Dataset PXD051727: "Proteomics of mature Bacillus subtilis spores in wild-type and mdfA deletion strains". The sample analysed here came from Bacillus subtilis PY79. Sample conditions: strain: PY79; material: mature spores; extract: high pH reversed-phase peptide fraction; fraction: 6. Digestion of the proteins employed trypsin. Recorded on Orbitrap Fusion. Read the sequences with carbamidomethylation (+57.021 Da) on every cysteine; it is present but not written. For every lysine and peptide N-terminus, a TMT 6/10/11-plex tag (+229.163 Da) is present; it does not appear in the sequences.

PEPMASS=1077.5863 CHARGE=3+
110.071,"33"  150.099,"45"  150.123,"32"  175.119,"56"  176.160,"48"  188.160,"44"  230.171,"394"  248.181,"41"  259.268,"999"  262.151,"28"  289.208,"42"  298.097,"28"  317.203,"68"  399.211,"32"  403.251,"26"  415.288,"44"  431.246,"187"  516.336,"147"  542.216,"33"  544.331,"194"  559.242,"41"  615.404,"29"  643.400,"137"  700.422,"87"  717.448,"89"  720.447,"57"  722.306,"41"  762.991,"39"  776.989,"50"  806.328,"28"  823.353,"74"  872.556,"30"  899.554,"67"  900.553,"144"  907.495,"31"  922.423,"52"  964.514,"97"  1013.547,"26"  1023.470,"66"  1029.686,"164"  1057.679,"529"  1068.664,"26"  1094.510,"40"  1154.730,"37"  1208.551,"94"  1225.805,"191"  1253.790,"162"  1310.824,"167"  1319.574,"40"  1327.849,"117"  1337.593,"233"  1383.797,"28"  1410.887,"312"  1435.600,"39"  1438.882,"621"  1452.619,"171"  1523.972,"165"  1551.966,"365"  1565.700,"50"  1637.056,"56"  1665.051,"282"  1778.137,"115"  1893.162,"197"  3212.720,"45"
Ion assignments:
  175.119 y1
  262.151 y2
  399.211 y3
  559.242 y4
  722.306 y5
  823.353 y6
  922.423 y7
  1023.470 y8
  1094.510 y9
  1208.551 y10
  1337.593 y11
  1452.619 y12
  1565.700 y13
  317.203 b1
  431.246 b2
  544.331 b3
  643.400 b4
  700.422 b5
  1057.679 b6
  1154.730 b7
  1310.824 b9
  1438.882 b10
  1551.966 b11
  1665.051 b12
  1778.137 b13
  1893.162 b14
  542.216 y4-NH3
  806.328 y6-NH3
  1319.574 y11-H2O
  1435.600 y12-NH3
  289.208 a1
  403.251 a2
  516.336 a3
  615.404 a4
  1029.686 a6
  1410.887 a10
  1523.972 a11
  1637.056 a12
  298.097 internal CH
  415.288 internal GK
  110.071 Imm-H
  230.171 whole tag
Peptide call: SNIVGKPVGQLLLN[Deamidated]ENATVTYCHSR with an M+1 precursor
Confidence in the match: strong
Modifications: deamidation on N14; Calculated monoisotopic mass: 3228.7331 Da; Intensity explained: 70%; Bond coverage: 23 of 24; Order not fixed by the main ion series: V8-G9